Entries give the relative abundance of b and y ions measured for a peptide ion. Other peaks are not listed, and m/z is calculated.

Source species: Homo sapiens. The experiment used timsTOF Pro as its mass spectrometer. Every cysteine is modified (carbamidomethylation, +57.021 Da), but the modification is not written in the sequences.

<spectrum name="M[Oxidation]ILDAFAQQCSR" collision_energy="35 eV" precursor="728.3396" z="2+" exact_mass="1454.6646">
<masses>374.2108 422.1816 489.2378 560.2748 678.2988 896.4043 967.4414 1034.4976 1082.4684 1195.5525</masses>
<heights>60 100 28 82 56 59 100 10 63 31</heights>
<ann>"b3" "y3" "b4" "b5" "y5" "y7" "y8" "b9" "y9" "y10"</ann>
</spectrum>

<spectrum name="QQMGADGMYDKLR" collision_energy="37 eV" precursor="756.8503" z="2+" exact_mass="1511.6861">
<masses>257.1244 388.1649 416.2980 531.3250 631.2504 694.3882 825.4287 882.4502 982.3757 997.4772 1125.5358 1256.5762</masses>
<heights>78 77 43 37 55 46 59 48 35 71 63 100</heights>
<ann>"b2" "b3" "y3" "y4" "b6" "y5" "y6" "y7" "b9" "y8" "y10" "y11"</ann>
</spectrum>

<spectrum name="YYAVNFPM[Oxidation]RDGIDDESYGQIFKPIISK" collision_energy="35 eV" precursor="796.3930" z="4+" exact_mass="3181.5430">
<masses>234.1448 327.1339 343.2340 347.2289 398.1711 497.2395 537.3395 557.3657 565.8502 685.4607 690.8979 758.3508 832.5291 901.8881 945.6132 1130.6932</masses>
<heights>47 67 53 95 65 100 55 73 84 15 73 40 47 36 64 56</heights>
<ann>"y2" "b2" "y6^2" "y3" "b3" "b4" "y9^2" "y5" "y10^2" "y6" "y12^2" "b6" "y7" "b15^2" "y8" "y10"</ann>
</spectrum>

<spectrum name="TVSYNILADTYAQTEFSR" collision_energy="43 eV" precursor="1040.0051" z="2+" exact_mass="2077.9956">
<masses>565.2617 678.3457 767.3682 838.4053 862.4669 1102.5164 1288.5804 1401.6644</masses>
<heights>100 74 71 49 12 78 41 49</heights>
<ann>"b5" "b6" "y6" "y7" "b8" "y9" "y11" "y12"</ann>
</spectrum>

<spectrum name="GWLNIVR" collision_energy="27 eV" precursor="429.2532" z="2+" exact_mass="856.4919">
<masses>244.1080 274.1874 387.2714 501.3144 584.3191 614.3984</masses>
<heights>24 10 23 50 18 100</heights>
<ann>"b2" "y2" "y3" "y4" "b5" "y5"</ann>
</spectrum>

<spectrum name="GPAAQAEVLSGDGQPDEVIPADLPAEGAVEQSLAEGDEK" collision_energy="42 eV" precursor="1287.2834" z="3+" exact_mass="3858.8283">
<masses>448.2038 496.2514 577.2464 625.2940 648.2835 724.3624 837.4465 848.3996 1013.4842 1281.6069</masses>
<heights>40 77 35 50 100 30 15 53 75 35</heights>
<ann>"y4" "b6" "y5" "b7" "y6" "b8" "b9" "y8" "y20^2" "b14"</ann>
</spectrum>

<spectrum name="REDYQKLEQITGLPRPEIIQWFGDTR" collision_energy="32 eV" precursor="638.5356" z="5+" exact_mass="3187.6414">
<masses>276.1666 286.1510 391.1850 391.1936 401.1779 448.2150 467.2431 531.7643 564.2413 595.2834 595.7936 692.2998 702.8595 731.3702 781.3628 820.3948 864.4650 892.9758 909.4213 943.4996 1027.5369 1062.5215 1084.0790 1140.6210 1190.5801 1204.6503</masses>
<heights>93 41 19 33 100 59 60 25 32 54 41 37 24 34 38 16 32 19 45 46 34 33 12 17 17 41</heights>
<ann>"y2" "b2" "y6^2" "y3" "b3" "y4" "b7^2" "b8^2" "b4" "y5" "b9^2" "b5" "b11^2" "b12^2" "y6" "b6" "y14^2" "y15^2" "y7" "y16^2" "b17^2" "b8" "b18^2" "b19^2" "b9" "b20^2"</ann>
</spectrum>

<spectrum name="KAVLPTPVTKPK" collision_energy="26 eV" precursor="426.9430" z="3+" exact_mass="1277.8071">
<masses>244.1656 335.2183 412.2918 473.3082 509.3446 610.3923 669.4294 806.5134</masses>
<heights>87 100 71 58 16 54 64 59</heights>
<ann>"y2" "y6^2" "b4" "y4" "b5" "b6" "y6" "b8"</ann>
</spectrum>

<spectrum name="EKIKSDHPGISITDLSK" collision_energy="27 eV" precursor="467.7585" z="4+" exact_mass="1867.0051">
<masses>234.1448 347.2289 371.2289 462.2558 496.7616 563.3035 596.8196</masses>
<heights>96 58 66 20 88 41 100</heights>
<ann>"y2" "y3" "b3" "y4" "b9^2" "y5" "b11^2"</ann>
</spectrum>

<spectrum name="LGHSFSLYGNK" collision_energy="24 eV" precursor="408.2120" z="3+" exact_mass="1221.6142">
<masses>308.1717 395.2037 458.2322 481.2405 594.3246 629.3042</masses>
<heights>66 65 79 100 88 57</heights>
<ann>"b3" "b4" "y8^2" "y4" "y5" "b6"</ann>
</spectrum>

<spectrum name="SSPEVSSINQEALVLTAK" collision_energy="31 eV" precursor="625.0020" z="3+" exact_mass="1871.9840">
<masses>319.1976 358.2393 531.3501 644.4341 715.4713 844.5139 972.5724 1286.7314</masses>
<heights>29 68 30 100 37 62 46 83</heights>
<ann>"y3" "y7^2" "y5" "y6" "y7" "y8" "y9" "y12"</ann>
</spectrum>